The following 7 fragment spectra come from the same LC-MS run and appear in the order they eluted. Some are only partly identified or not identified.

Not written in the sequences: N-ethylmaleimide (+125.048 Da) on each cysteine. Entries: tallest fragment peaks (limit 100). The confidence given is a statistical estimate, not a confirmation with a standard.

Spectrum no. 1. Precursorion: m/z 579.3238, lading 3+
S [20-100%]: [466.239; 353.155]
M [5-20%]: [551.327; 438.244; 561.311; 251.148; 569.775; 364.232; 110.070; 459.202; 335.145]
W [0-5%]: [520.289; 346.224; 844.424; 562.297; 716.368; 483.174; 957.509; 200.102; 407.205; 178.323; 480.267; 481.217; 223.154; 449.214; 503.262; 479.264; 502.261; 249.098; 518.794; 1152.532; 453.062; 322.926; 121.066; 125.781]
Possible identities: unknown
Observed mass: 1734.950 Da

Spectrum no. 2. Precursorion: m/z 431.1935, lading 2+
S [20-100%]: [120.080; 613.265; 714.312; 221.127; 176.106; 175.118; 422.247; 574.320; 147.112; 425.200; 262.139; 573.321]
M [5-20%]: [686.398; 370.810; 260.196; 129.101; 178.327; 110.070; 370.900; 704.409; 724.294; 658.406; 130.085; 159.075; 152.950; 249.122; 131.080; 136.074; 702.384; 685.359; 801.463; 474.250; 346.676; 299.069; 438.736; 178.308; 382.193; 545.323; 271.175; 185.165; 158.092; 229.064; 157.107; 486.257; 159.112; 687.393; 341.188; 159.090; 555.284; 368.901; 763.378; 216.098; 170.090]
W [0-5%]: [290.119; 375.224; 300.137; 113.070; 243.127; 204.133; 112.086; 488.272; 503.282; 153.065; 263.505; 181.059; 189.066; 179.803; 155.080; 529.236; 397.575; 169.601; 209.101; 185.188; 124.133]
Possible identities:
  FTGMYDK (prob. 65%)
Observed mass: 860.372 Da
Interpreted peaks: 120.08 -> Imm-F, 613.27 -> y5, 714.31 -> y6, 221.13 -> a2, 147.11 -> y1, 425.20 -> y3, 262.14 -> y2, 129.10 -> y1-H2O, 130.09 -> y1-NH3, 249.12 -> b2, 136.07 -> Imm-Y

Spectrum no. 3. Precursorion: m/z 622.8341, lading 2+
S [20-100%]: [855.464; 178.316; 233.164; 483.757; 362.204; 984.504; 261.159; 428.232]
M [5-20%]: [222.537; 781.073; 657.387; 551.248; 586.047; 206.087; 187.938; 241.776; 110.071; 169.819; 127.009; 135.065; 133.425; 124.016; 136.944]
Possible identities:
  IFEPTPEGARK (prob. 45%)
Observed mass: 1243.654 Da
Interpreted peaks: 855.46 -> y8, 233.16 -> a2, 483.76 -> y9-H2O 2+, 362.20 -> a3, 984.50 -> y9, 261.16 -> b2, 428.23 -> y8 2+

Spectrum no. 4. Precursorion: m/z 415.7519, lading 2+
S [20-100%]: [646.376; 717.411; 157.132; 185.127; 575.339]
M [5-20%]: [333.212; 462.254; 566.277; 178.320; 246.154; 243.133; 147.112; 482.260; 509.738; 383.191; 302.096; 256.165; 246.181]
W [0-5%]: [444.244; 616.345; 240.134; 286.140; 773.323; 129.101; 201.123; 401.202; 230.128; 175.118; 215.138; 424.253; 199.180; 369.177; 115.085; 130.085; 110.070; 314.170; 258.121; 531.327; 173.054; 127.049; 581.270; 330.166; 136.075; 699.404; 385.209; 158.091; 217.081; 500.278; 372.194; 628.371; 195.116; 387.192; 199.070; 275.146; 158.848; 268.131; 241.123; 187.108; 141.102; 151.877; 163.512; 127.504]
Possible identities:
  LAALESVK (prob. 99%)
Cleavages seen: 7 of 7
Observed mass: 829.489 Da
Interpreted peaks: 646.38 -> y6, 717.41 -> y7, 157.13 -> a2, 185.13 -> b2, 575.34 -> y5, 333.21 -> y3, 462.25 -> y4, 243.13 -> int LE, 147.11 -> y1, 256.17 -> b3, 246.18 -> y2, 444.24 -> y4-H2O, 129.10 -> y1-H2O, 401.20 -> int ALES, 215.14 -> int LE-CO, 130.09 -> y1-NH3, 314.17 -> int ALE, 330.17 -> int LES, 699.40 -> y7-H2O, 385.21 -> int AALE, 217.08 -> int ES, 199.07 -> int ES-H2O, 187.11 -> int SV

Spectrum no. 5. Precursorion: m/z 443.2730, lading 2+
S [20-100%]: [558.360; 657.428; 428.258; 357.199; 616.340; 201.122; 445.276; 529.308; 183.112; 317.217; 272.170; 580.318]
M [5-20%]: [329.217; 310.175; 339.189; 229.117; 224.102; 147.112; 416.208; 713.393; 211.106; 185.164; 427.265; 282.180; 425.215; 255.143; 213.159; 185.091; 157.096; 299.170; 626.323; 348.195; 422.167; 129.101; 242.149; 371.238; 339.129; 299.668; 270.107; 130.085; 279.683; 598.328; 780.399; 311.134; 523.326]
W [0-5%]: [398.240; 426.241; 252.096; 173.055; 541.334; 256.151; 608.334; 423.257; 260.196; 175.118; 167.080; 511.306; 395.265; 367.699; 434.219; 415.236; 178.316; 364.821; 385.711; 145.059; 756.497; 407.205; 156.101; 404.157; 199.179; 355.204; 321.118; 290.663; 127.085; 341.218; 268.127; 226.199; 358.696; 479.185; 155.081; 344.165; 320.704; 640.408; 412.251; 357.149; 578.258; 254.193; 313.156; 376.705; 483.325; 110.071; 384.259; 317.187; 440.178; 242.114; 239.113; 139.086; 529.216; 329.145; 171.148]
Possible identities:
  EVVLQGLK (prob. 99%)
Cleavages seen: 7 of 7
Taxon: Rhodotorula toruloides
Observed mass: 884.531 Da
Interpreted peaks: 558.36 -> y5, 657.43 -> y6, 201.12 -> a2, 445.28 -> y4, 317.22 -> y3, 329.22 -> y6 2+, 310.18 -> b3-H2O, 229.12 -> b2, 147.11 -> y1, 211.11 -> b2-H2O, 185.16 -> int VL-CO, 427.27 -> y4-H2O, 213.16 -> int VL, 299.17 -> int LQG, 129.10 -> y1-H2O, 242.15 -> int LQ, 130.09 -> y1-NH3, 279.68 -> y5 2+, 398.24 -> int VLQG, 541.33 -> y5-NH3, 608.33 -> b6-H2O, 423.26 -> b4-H2O, 260.20 -> y2, 756.50 -> y7, 341.22 -> int VLQ, 320.70 -> y6-NH3 2+, 412.25 -> int LQGL

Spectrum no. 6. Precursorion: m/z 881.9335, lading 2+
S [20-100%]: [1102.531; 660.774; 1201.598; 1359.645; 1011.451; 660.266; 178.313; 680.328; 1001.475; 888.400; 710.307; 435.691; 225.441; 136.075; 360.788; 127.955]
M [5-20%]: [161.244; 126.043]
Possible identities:
  GGLNGYVTLSPDDVEAR (prob. 90%)
Cleavages seen: 4 of 16
Observed mass: 1761.852 Da
Interpreted peaks: 1102.53 -> y10, 1201.60 -> y11, 1001.48 -> y9, 888.40 -> y8, 136.08 -> Imm-Y

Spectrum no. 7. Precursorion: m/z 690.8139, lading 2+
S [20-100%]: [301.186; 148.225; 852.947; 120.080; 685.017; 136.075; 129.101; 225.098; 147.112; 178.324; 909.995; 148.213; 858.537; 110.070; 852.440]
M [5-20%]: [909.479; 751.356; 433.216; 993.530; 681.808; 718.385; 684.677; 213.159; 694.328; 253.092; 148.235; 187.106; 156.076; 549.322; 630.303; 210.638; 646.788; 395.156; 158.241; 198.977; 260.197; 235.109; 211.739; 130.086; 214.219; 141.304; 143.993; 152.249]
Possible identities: not identified
Observed mass: 1379.613 Da

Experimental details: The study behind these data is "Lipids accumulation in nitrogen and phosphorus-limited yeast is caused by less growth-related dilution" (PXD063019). The study covers Yarrowia lipolytica and Rhodotorula toruloides. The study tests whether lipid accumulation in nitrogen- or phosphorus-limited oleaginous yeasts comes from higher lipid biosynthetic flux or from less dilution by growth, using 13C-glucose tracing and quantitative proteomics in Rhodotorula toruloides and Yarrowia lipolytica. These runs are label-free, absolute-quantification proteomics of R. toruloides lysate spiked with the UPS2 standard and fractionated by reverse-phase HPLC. The sample: strain: IFO0880; material: cells; method: label-free data-dependent acquisition, Orbitrap Fusion Lumos. Proteolysis was carried out with trypsin. Fragment ions were generated by HCD.